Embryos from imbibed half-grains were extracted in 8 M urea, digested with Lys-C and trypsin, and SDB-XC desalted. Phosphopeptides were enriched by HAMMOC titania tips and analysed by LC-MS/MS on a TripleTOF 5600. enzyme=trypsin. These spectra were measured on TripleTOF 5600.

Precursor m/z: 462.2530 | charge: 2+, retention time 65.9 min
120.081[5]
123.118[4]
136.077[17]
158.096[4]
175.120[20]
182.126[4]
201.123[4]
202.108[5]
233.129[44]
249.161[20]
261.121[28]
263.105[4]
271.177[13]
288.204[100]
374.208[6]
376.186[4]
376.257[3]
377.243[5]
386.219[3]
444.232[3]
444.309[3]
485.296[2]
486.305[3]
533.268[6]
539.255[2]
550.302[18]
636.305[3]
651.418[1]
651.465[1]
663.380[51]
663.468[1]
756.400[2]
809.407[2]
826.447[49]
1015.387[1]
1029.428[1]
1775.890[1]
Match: PYIFDIR
Estimated confidence: 50%
Close rivals: PYLFDIR [50%]
Neutral mass: 922.491 Da
Fragment annotation, taking the likeliest candidate: 175.120 [y1]; 288.204 [y2]; 550.302 [y4]; 663.380 [y5]; 826.447 [y6]; 261.121 [b2]; 374.208 [b3]; 636.305 [b5]; 271.177 [y2-NH3]; 533.268 [y4-NH3]; 809.407 [y6-NH3]; 233.129 [a2]; 263.105 [int(FD)]; 376.186 [int(IFD)]; 539.255 [int(YIFD)]; 120.081 [imm. F]; 136.077 [imm. Y]